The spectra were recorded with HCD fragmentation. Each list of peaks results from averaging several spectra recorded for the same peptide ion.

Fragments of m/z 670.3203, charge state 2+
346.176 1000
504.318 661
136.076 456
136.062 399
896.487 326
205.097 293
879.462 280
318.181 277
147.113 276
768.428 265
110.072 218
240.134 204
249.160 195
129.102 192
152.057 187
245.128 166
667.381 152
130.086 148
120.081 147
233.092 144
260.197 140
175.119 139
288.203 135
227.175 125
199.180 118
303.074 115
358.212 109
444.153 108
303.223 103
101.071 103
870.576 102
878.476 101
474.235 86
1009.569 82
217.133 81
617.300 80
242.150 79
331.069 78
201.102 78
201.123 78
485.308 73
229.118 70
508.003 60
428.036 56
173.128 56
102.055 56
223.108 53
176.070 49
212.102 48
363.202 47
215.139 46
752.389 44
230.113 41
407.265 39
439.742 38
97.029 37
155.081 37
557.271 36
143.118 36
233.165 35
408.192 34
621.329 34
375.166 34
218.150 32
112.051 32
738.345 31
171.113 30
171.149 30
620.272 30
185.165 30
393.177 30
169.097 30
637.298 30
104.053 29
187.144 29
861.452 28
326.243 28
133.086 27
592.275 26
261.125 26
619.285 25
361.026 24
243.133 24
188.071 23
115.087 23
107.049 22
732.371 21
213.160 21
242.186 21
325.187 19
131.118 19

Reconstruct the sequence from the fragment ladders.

With m/z 670.3203 and charge 2+, the precursor has a neutral mass of 1338.626 Da.

y series | from C-terminus | start H2O + H+ (19.018):
y1 147.113: +128.095 = K
y2 260.197: +113.084 = L/I
y3 407.265: +147.068 = F
y4 504.318: +97.053 = P
y5 667.381: +163.063 = Y
y6 768.428: +101.047 = T
y7 896.487: +128.059 = Q
y8 1009.569: +113.082 = L/I
What is left from the last y ion to MH+: 330.06 = a gap, not read here

b series, N-terminal residue first, counted from a proton (1.007):
b ion 331.069: +330.062 = a gap, not read here
b ion 444.153: +113.084 = L/I

Sequence with mass gaps: [330.062]LQTYPFLK. Read L as L or I.

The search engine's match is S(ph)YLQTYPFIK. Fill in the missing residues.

The gap of 330.062 is S(ph)Y, calculated 330.062.
Peptide mass: 1338.626 Da (calculated).

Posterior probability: 99%
Fragment annotation: imm(Q) 101.071, imm(F) 120.081, y1-H2O 129.102, y1-NH3 130.086, imm(Y) 136.076, y1 147.113, internal QT-H2O 212.102, internal PF-CO 217.133, internal QT 230.113, b2-H3PO4 233.092, internal LQ 242.150, y2-H2O 242.186, internal PF 245.128, y2 260.197, internal YP 261.125, a2 303.074, b2 331.069, b3-H3PO4 346.176, internal PFI 358.212, internal QTY-H2O 375.166, internal QTY 393.177, y3 407.265, internal YPF 408.192, y7-H2O++ 439.742, b3 444.153, b4-H3PO4 474.235, y4 504.318, precursor-H3PO4++ 621.329, y5 667.381, b6-H3PO4 738.345, y6 768.428, y7-H2O 878.476, y7-NH3 879.462, y7 896.487, y8 1009.569